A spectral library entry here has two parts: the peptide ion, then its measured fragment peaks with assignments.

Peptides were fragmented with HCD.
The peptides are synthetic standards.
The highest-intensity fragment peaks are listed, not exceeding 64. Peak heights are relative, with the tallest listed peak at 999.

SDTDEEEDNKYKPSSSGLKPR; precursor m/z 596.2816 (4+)
115.050 = 175 / 129.102 = 668 / 131.082 = 139 / 136.076 = 74 "Imm-Y" / 157.061 = 686
157.097 = 57 "internal PS-CO" / 171.077 = 164 / 175.071 = 507 "a2" / 175.119 = 67 "y1" / 181.061 = 53
185.092 = 59 "internal PS" / 189.087 = 204 "internal DT-CO" / 199.071 = 162 "internal DT-H2O" / 203.066 = 633 "b2" / 217.082 = 531 "internal DT"
226.119 = 102 / 231.098 = 80 "internal EE-CO" / 241.082 = 109 "internal EE-H2O" / 243.145 = 70 "internal NK" / 245.077 = 237 "internal DE"
259.092 = 109 "internal EE" / 272.172 = 248 "y2" / 286.103 = 66 "b3-H2O" / 292.166 = 113 "internal KY" / 304.114 = 61 "b3"
314.098 = 67 / 323.134 = 63 / 328.114 = 63 "internal TDE-H2O" / 329.206 = 59 "y6²⁺" / 341.146 = 56
346.125 = 101 "internal TDE" / 356.109 = 57 "internal DEE-H2O" / 374.119 = 93 "internal DEE" / 400.267 = 149 "y3" / 416.237 = 67 "y8²⁺"
464.764 = 778 "y9²⁺" / 487.943 = 89 "y13³⁺" / 513.350 = 73 "y4" / 528.812 = 203 "y10²⁺" / 563.297 = 70
569.302 = 75 "y15³⁺" / 570.372 = 208 "y5" / 606.313 = 113 / 610.343 = 102 "y11²⁺" / 612.315 = 107 "y16³⁺"
643.654 = 63 / 649.326 = 177 / 655.330 = 96 "y17³⁺" / 657.407 = 228 "y6" / 674.392 = 88 "y12²⁺"
693.672 = 96 "y18³⁺" / 694.005 = 155 "y18³⁺ M+1" / 731.413 = 100 "y13²⁺" / 744.436 = 278 "y7" / 788.927 = 114 "y14²⁺"
831.469 = 296 "y8" / 853.449 = 122 "y15²⁺" / 910.512 = 65 "y9-H2O" / 911.502 = 62 "y9-NH3" / 917.969 = 119 "y16²⁺"
928.521 = 999 "y9" / 982.492 = 80 "y17²⁺" / 1056.619 = 111 "y10" / 1219.686 = 70 "y11"
Estimated probability: 0.99

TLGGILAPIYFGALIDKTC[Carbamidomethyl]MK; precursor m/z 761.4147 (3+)
101.071 = 45 / 120.080 = 64 "Imm-F" / 129.102 = 56 "y1-H2O" / 130.086 = 37 "y1-NH3" / 136.076 = 77 "Imm-Y"
143.118 = 56 "internal LG-CO" / 147.113 = 46 "y1" / 169.097 = 36 "internal AP" / 171.112 = 36 "internal LG" / 183.149 = 134 "internal PI-CO"
185.165 = 49 / 187.144 = 999 "a2" / 197.129 = 33 "b2-H2O" / 199.181 = 52 "internal IL-CO" / 200.140 = 39
201.123 = 32 "internal ID-CO" / 211.144 = 144 "internal PI" / 215.139 = 252 "b2" / 227.175 = 46 "internal IL" / 228.135 = 163 "internal LGG"
229.117 = 33 "internal ID" / 243.117 = 64 / 254.151 = 60 "b3-H2O" / 272.161 = 60 "b3" / 282.183 = 44 "internal LAP"
283.203 = 33 / 284.198 = 45 "internal GIL" / 299.171 = 128 / 311.170 = 98 "b4-H2O" / 313.224 = 65
329.182 = 158 "b4" / 341.218 = 122 "internal LGGI" / 367.236 = 37 / 374.205 = 88 "internal PIY" / 384.261 = 98
396.266 = 38 / 412.256 = 85 / 414.273 = 85 "a5" / 424.255 = 93 "b5-H2O" / 438.189 = 32 "y3"
442.268 = 47 "b5" / 539.234 = 50 "y4" / 649.355 = 43 / 667.326 = 91 "y5" / 723.858 = 142 "y12²⁺"
782.351 = 97 "y6" / 828.927 = 440 "y14²⁺" / 864.449 = 240 "y15²⁺" / 865.960 = 43 / 895.431 = 91 "y7"
896.447 = 44 / 920.987 = 152 "y16²⁺" / 1008.532 = 76 "y8" / 1009.555 = 39 / 1034.563 = 60 "y19²⁺"
1035.051 = 93 / 1079.569 = 68 "y9" / 1136.581 = 207 "y10" / 1283.649 = 170 "y11" / 1285.673 = 51
1446.707 = 119 "y12" / 1447.731 = 91 / 1656.851 = 212 "y14" / 1728.943 = 33
Estimated probability: 0.99